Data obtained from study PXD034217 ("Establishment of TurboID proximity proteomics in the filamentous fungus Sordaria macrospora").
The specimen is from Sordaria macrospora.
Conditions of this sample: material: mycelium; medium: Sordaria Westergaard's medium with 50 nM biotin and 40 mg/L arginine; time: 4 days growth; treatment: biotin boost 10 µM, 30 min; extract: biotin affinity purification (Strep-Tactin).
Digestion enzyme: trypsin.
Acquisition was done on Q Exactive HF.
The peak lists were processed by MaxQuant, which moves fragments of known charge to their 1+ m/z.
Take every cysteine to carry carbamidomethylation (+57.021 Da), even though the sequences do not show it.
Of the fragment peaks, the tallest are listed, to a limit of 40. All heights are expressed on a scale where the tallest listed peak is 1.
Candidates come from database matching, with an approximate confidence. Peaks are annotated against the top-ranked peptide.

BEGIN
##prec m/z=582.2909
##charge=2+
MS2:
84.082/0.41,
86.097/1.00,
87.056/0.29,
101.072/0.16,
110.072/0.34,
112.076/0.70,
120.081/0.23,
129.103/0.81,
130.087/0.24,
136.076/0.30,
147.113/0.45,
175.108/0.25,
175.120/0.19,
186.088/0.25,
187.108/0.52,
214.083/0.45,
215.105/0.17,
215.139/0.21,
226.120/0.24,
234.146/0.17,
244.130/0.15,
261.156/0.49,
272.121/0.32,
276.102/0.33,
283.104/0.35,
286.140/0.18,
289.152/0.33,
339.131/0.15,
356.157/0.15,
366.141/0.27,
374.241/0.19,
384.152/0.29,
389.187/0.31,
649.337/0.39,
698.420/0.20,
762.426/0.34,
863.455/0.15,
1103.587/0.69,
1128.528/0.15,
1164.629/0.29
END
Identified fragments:
- 147.113: y(1)
- 261.156: y(2)
- 374.241: y(3)
- 649.337: y(5)
- 762.426: y(6)
- 214.083: b(2)
- 129.103: y(1)-H2O
- 130.087: y(1)-NH3
- 244.130: y(2)-NH3
- 698.420: y(6)-CH4SO
- 283.104: b(3)-H2O
- 384.152: b(4)-H2O
- 186.088: a(2)
- 389.187: internal-IM[Oxidation]Q
- 84.082: Imm-K-NH3
- 86.097: Imm-L/I
- 87.056: Imm-N
- 101.072: Imm-Q
Likeliest peptide: [Formyl]-ANSTIM[Oxidation]QLNK
How sure: 85%
Also possible: something unlisted, 15%
Chemical formula: C47H82N14O18S
Precursor mass error: +1.7 ppm
Intensity explained: 52%
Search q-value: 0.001
Protein's organism: Sordaria macrospora
Precursor neutral mass: 1162.567 Da